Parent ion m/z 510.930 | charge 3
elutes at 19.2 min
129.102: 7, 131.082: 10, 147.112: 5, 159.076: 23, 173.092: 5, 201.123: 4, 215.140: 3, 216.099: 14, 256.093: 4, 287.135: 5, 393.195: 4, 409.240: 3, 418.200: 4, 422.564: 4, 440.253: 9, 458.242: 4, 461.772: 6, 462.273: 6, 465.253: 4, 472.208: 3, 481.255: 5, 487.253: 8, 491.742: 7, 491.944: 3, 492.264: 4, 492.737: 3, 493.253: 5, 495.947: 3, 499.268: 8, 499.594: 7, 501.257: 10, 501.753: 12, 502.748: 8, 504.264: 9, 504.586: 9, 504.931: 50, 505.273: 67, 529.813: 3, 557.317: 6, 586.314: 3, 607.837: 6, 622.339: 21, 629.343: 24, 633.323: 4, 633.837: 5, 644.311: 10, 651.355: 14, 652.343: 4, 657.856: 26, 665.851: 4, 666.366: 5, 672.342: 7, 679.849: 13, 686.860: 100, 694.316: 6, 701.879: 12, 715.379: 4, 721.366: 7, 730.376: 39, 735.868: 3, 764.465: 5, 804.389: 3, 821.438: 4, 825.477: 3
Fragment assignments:
- y1, 147.112
- y6, 633.323
- y14²⁺, 686.860
- y14³⁺, 458.242
- y15²⁺, 730.376
- y15³⁺, 487.253
- b2, 159.076
- b5, 418.200
- y1-H2O, 129.102
- y2-NH3, 201.123
- y15-H2O²⁺, 721.366
- a2, 131.082
- p-H2O³⁺, 504.931
- internal PAALS, 440.253
Peptide matches:
- ASASTQPAALSAEQAK (very likely)
Share of listed intensity explained: 40% | Cleavages seen: 5 of 15 | Residues whose order the peaks leave open: A3-T5, Q6-L10, S11-A15

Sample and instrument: Experimental condition: run type: standard. The spectra were recorded with HCD fragmentation. No biological sample was used; the peptides were synthesised.